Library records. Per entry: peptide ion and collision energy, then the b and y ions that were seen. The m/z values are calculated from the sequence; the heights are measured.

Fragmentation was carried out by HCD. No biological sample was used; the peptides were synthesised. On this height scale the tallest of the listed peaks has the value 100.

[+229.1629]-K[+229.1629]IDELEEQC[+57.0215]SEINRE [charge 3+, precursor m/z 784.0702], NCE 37
m/z 148.060, h 2, annotation y1; m/z 294.218, h 12, annotation b1++; m/z 304.162, h 5, annotation y2; m/z 350.760, h 6, annotation b2++; m/z 408.273, h 100, annotation b3++; m/z 418.204, h 9, annotation y3;
m/z 472.794, h 45, annotation b4++; m/z 529.337, h 22, annotation b5++; m/z 531.289, h 15, annotation y4; m/z 587.428, h 8, annotation b1; m/z 593.858, h 34, annotation b6++; m/z 658.379, h 26, annotation b7++;
m/z 700.512, h 2, annotation b2; m/z 722.408, h 14, annotation b8++; m/z 747.363, h 14, annotation y6; m/z 802.424, h 4, annotation b9++; m/z 815.539, h 7, annotation b3; m/z 845.940, h 2, annotation b10++;
m/z 907.394, h 13, annotation y7; m/z 910.461, h 3, annotation b11++; m/z 944.582, h 6, annotation b4; m/z 1024.025, h 1, annotation b13++; m/z 1035.452, h 10, annotation y8; m/z 1164.495, h 11, annotation y9;
m/z 1186.708, h 3, annotation b6; m/z 1293.538, h 6, annotation y10; m/z 1315.751, h 3, annotation b7; m/z 1406.622, h 3, annotation y11; m/z 1535.664, h 4, annotation y12

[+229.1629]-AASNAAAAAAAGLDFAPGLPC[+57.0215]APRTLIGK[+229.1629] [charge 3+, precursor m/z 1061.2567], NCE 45
m/z 301.207, h 64, annotation b1; m/z 372.244, h 33, annotation b2; m/z 376.276, h 15, annotation y1; m/z 433.297, h 26, annotation y2; m/z 459.276, h 31, annotation b3; m/z 507.337, h 2, annotation y7++;
m/z 546.381, h 11, annotation y3; m/z 573.319, h 89, annotation b4; m/z 644.357, h 100, annotation b5; m/z 659.465, h 10, annotation y4; m/z 671.397, h 12, annotation y10++; m/z 715.394, h 94, annotation b6;
m/z 727.939, h 2, annotation y11++; m/z 760.513, h 10, annotation y5; m/z 786.431, h 75, annotation b7; m/z 804.977, h 13, annotation y13++; m/z 840.495, h 8, annotation y14++; m/z 857.468, h 51, annotation b8;
m/z 914.029, h 2, annotation y15++; m/z 928.505, h 33, annotation b9; m/z 999.542, h 17, annotation b10; m/z 1013.667, h 12, annotation y7; m/z 1070.579, h 7, annotation b11; m/z 1084.704, h 7, annotation y8;
m/z 1127.601, h 5, annotation b12; m/z 1244.735, h 4, annotation y9; m/z 1341.787, h 27, annotation y10; m/z 1355.712, h 6, annotation b14; m/z 1454.871, h 5, annotation y11; m/z 1511.893, h 4, annotation y12;
m/z 1608.946, h 23, annotation y13; m/z 1827.051, h 5, annotation y15

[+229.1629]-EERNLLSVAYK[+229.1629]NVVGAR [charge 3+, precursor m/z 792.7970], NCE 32
m/z 175.119, h 100, annotation y1; m/z 303.178, h 27, annotation y3; m/z 322.682, h 5, annotation b3++; m/z 359.213, h 22, annotation b1; m/z 379.703, h 11, annotation b4++; m/z 402.246, h 11, annotation y4;
m/z 436.245, h 6, annotation b5++; m/z 486.811, h 11, annotation y7++; m/z 488.255, h 14, annotation b2; m/z 492.787, h 12, annotation b6++; m/z 501.314, h 11, annotation y5; m/z 536.303, h 19, annotation b7++;
m/z 568.343, h 20, annotation y8++; m/z 585.838, h 20, annotation b8++; m/z 603.861, h 27, annotation y9++; m/z 615.357, h 16, annotation y6; m/z 621.356, h 31, annotation b9++; m/z 644.357, h 12, annotation b3;
m/z 653.396, h 9, annotation y10++; m/z 696.912, h 12, annotation y11++; m/z 702.888, h 6, annotation b10++; m/z 753.454, h 9, annotation y12++; m/z 809.996, h 17, annotation y13++; m/z 867.017, h 20, annotation y14++;
m/z 881.517, h 16, annotation b11++; m/z 938.538, h 20, annotation b12++; m/z 945.068, h 11, annotation y15++; m/z 972.615, h 6, annotation y7; m/z 988.073, h 12, annotation b13++; m/z 1009.589, h 16, annotation y16++;
m/z 1037.607, h 11, annotation b14++; m/z 1066.117, h 19, annotation b15++; m/z 1101.636, h 59, annotation b16++; m/z 1135.678, h 6, annotation y8; m/z 1206.716, h 6, annotation y9

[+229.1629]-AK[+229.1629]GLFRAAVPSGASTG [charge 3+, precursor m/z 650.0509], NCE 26
m/z 686.945, h 100, annotation b9++; m/z 843.017, h 100, annotation b13++; m/z 886.533, h 100, annotation b14++

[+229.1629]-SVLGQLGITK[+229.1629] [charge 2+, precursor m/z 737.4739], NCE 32
m/z 317.202, h 57, annotation b1; m/z 376.276, h 55, annotation y1; m/z 416.271, h 88, annotation b2; m/z 477.323, h 73, annotation y2; m/z 529.355, h 76, annotation b3; m/z 586.376, h 34, annotation b4;
m/z 590.407, h 18, annotation y3; m/z 647.429, h 100, annotation y4; m/z 714.435, h 82, annotation b5; m/z 760.513, h 61, annotation y5; m/z 827.519, h 52, annotation b6; m/z 884.540, h 39, annotation b7;
m/z 888.572, h 19, annotation y6; m/z 945.593, h 81, annotation y7; m/z 997.624, h 36, annotation b8; m/z 1058.677, h 54, annotation y8; m/z 1098.672, h 17, annotation b9; m/z 1157.745, h 19, annotation y9

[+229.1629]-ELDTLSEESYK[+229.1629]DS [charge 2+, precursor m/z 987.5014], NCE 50
m/z 359.213, h 100, annotation b1; m/z 472.297, h 23, annotation b2; m/z 578.335, h 5, annotation y3; m/z 587.324, h 89, annotation b3; m/z 688.371, h 19, annotation b4; m/z 741.398, h 2, annotation y4;
m/z 801.456, h 4, annotation b5; m/z 888.488, h 4, annotation b6; m/z 1017.530, h 2, annotation b7

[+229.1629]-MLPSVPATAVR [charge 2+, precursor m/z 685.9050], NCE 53
m/z 175.119, h 62, annotation y1; m/z 274.187, h 6, annotation y2; m/z 345.224, h 6, annotation y3; m/z 361.211, h 100, annotation b1; m/z 474.295, h 46, annotation b2; m/z 517.309, h 2, annotation y5;
m/z 571.348, h 3, annotation b3; m/z 614.362, h 8, annotation y6; m/z 658.380, h 19, annotation b4; m/z 713.430, h 2, annotation y7; m/z 757.448, h 5, annotation b5; m/z 800.462, h 1, annotation y8;
m/z 897.515, h 3, annotation y9

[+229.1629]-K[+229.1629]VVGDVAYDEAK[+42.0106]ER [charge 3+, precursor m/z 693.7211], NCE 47
m/z 175.119, h 49, annotation y1; m/z 294.218, h 32, annotation b1++; m/z 304.162, h 6, annotation y2; m/z 343.752, h 17, annotation b2++; m/z 393.286, h 8, annotation b3++; m/z 421.797, h 5, annotation b4++;
m/z 474.267, h 5, annotation y3; m/z 479.310, h 100, annotation b5++; m/z 528.845, h 9, annotation b6++; m/z 545.304, h 17, annotation y4; m/z 564.363, h 9, annotation b7++; m/z 587.428, h 12, annotation b1;
m/z 674.347, h 21, annotation y5; m/z 686.497, h 4, annotation b2; m/z 703.408, h 5, annotation b9++; m/z 785.565, h 2, annotation b3; m/z 789.374, h 5, annotation y6; m/z 952.437, h 2, annotation y7;
m/z 957.613, h 8, annotation b5; m/z 1023.474, h 3, annotation y8; m/z 1056.682, h 1, annotation b6; m/z 1122.543, h 3, annotation y9

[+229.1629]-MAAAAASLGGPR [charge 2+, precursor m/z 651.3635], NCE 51
m/z 175.119, h 100, annotation y1; m/z 272.172, h 14, annotation y2; m/z 329.193, h 9, annotation y3; m/z 361.211, h 52, annotation b1; m/z 386.215, h 15, annotation y4; m/z 400.225, h 3, annotation y9++;
m/z 432.248, h 44, annotation b2; m/z 499.299, h 4, annotation y5; m/z 503.285, h 54, annotation b3; m/z 574.322, h 60, annotation b4; m/z 586.331, h 7, annotation y6; m/z 645.359, h 50, annotation b5;
m/z 657.368, h 5, annotation y7; m/z 716.396, h 15, annotation b6; m/z 728.405, h 5, annotation y8; m/z 799.442, h 8, annotation y9; m/z 803.428, h 10, annotation b7; m/z 870.479, h 4, annotation y10;
m/z 941.516, h 5, annotation y11

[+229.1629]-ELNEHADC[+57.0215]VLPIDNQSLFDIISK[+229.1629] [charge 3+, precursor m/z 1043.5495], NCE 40
m/z 359.213, h 11, annotation b1; m/z 376.276, h 28, annotation y1; m/z 426.724, h 55, annotation b5++; m/z 462.243, h 25, annotation b6++; m/z 463.308, h 60, annotation y2; m/z 472.297, h 10, annotation b2;
m/z 519.756, h 100, annotation b7++; m/z 576.392, h 43, annotation y3; m/z 586.340, h 17, annotation b3; m/z 599.772, h 60, annotation b8++; m/z 649.306, h 17, annotation b9++; m/z 689.476, h 33, annotation y4;
m/z 705.848, h 9, annotation b10++; m/z 715.382, h 72, annotation b4; m/z 804.503, h 24, annotation y5; m/z 852.441, h 31, annotation b5; m/z 923.478, h 13, annotation b6; m/z 925.451, h 1, annotation b14++;
m/z 951.571, h 29, annotation y6; m/z 1038.505, h 27, annotation b7; m/z 1064.655, h 11, annotation y7; m/z 1151.687, h 13, annotation y8; m/z 1198.536, h 20, annotation b8; m/z 1279.746, h 2, annotation y9;
m/z 1297.604, h 16, annotation b9; m/z 1393.789, h 3, annotation y10; m/z 1410.688, h 15, annotation b10; m/z 1508.816, h 3, annotation y11; m/z 1718.953, h 5, annotation y13

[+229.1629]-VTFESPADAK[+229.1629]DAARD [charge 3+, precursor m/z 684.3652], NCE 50
m/z 274.127, h 4, annotation y5++; m/z 290.146, h 8, annotation y2; m/z 329.239, h 68, annotation b1; m/z 361.183, h 8, annotation y3; m/z 430.286, h 57, annotation b2; m/z 432.220, h 100, annotation y4;
m/z 488.275, h 9, annotation y7++; m/z 545.788, h 1, annotation y8++; m/z 547.247, h 7, annotation y5; m/z 577.355, h 24, annotation b3; m/z 629.833, h 2, annotation y10++; m/z 673.349, h 2, annotation y11++;
m/z 706.397, h 32, annotation b4; m/z 793.429, h 13, annotation b5; m/z 904.505, h 1, annotation y6; m/z 959.525, h 1, annotation b14++; m/z 975.542, h 7, annotation y7; m/z 1076.546, h 4, annotation b8;
m/z 1258.659, h 3, annotation y10

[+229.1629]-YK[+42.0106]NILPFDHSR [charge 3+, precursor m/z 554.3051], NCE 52
m/z 175.119, h 69, annotation y1; m/z 200.109, h 2, annotation y3++; m/z 262.151, h 28, annotation y2; m/z 282.173, h 8, annotation b2++; m/z 331.156, h 2, annotation y5++; m/z 379.683, h 1, annotation y6++;
m/z 393.234, h 100, annotation b1; m/z 395.737, h 1, annotation b4++; m/z 399.210, h 94, annotation y3; m/z 514.237, h 9, annotation y4; m/z 563.339, h 88, annotation b2; m/z 661.305, h 8, annotation y5;
m/z 677.382, h 93, annotation b3; m/z 758.358, h 15, annotation y6; m/z 790.466, h 3, annotation b4

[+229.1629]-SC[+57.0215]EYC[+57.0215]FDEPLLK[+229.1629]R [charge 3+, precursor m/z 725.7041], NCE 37
m/z 175.119, h 31, annotation y1; m/z 266.692, h 2, annotation y2++; m/z 317.202, h 11, annotation b1; m/z 323.234, h 2, annotation y3++; m/z 379.776, h 2, annotation y4++; m/z 428.303, h 100, annotation y5++;
m/z 477.233, h 12, annotation b2; m/z 492.824, h 100, annotation y6++; m/z 532.377, h 4, annotation y2; m/z 550.337, h 3, annotation y7++; m/z 606.275, h 41, annotation b3; m/z 623.871, h 3, annotation y8++;
m/z 645.461, h 4, annotation y3; m/z 703.887, h 5, annotation y9++; m/z 769.339, h 32, annotation b4; m/z 785.418, h 12, annotation y10++; m/z 849.940, h 4, annotation y11++; m/z 855.598, h 22, annotation y5;
m/z 929.369, h 22, annotation b5; m/z 929.955, h 7, annotation y12++; m/z 984.640, h 11, annotation y6; m/z 1000.997, h 13, annotation b12++; m/z 1076.438, h 7, annotation b6; m/z 1099.667, h 7, annotation y7;
m/z 1191.465, h 60, annotation b7; m/z 1246.736, h 5, annotation y8; m/z 1320.507, h 22, annotation b8; m/z 1406.766, h 7, annotation y9; m/z 1530.644, h 1, annotation b10; m/z 1569.830, h 4, annotation y10

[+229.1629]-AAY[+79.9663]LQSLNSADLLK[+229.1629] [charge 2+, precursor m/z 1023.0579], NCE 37
m/z 301.207, h 52, annotation b1; m/z 372.244, h 49, annotation b2; m/z 376.276, h 100, annotation y1; m/z 489.360, h 37, annotation y2; m/z 602.444, h 61, annotation y3; m/z 615.274, h 45, annotation b3;
m/z 717.471, h 18, annotation y4; m/z 728.358, h 25, annotation b4; m/z 788.508, h 11, annotation y5; m/z 856.417, h 26, annotation b5; m/z 875.540, h 14, annotation y6; m/z 943.449, h 8, annotation b6;
m/z 989.583, h 17, annotation y7; m/z 1056.533, h 5, annotation b7; m/z 1102.667, h 8, annotation y8; m/z 1170.576, h 8, annotation b8; m/z 1189.699, h 14, annotation y9; m/z 1257.608, h 2, annotation b9;
m/z 1317.758, h 8, annotation y10; m/z 1328.645, h 2, annotation b10; m/z 1430.842, h 5, annotation y11; m/z 1443.672, h 12, annotation b11; m/z 1556.756, h 3, annotation b12; m/z 1669.840, h 3, annotation b13;
m/z 1744.908, h 2, annotation y13